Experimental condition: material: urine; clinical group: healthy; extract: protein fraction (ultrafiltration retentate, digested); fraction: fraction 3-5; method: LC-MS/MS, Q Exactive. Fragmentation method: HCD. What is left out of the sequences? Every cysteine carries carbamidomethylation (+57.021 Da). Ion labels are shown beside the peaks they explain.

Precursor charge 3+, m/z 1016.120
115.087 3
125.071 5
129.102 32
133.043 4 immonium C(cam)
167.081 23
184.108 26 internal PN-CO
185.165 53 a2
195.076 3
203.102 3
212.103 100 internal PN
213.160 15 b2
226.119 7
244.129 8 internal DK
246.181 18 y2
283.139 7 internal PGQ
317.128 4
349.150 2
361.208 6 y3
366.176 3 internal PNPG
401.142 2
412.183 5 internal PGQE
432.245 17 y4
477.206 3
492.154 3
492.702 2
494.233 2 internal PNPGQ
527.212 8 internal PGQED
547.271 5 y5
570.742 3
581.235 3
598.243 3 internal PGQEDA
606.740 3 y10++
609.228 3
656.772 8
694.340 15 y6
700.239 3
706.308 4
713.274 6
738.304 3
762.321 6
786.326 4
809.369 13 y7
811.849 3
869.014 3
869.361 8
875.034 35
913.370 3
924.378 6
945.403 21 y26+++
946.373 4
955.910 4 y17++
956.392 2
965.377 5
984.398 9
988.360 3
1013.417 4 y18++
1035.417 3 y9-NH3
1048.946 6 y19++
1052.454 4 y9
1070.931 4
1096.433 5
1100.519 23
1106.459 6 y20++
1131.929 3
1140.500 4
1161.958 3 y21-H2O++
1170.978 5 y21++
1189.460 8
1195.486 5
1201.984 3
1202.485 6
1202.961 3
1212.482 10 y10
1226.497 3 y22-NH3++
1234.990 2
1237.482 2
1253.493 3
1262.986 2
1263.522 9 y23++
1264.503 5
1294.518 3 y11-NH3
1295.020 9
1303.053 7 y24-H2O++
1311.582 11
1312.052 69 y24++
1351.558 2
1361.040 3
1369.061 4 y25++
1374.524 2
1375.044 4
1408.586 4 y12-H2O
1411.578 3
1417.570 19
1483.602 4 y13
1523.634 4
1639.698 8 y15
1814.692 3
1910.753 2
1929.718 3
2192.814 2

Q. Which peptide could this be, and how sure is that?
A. LVPNPGQEDADRDGVGDVCQDDFDADKV
Assignment confidence: 0.99
Could also be: nothing close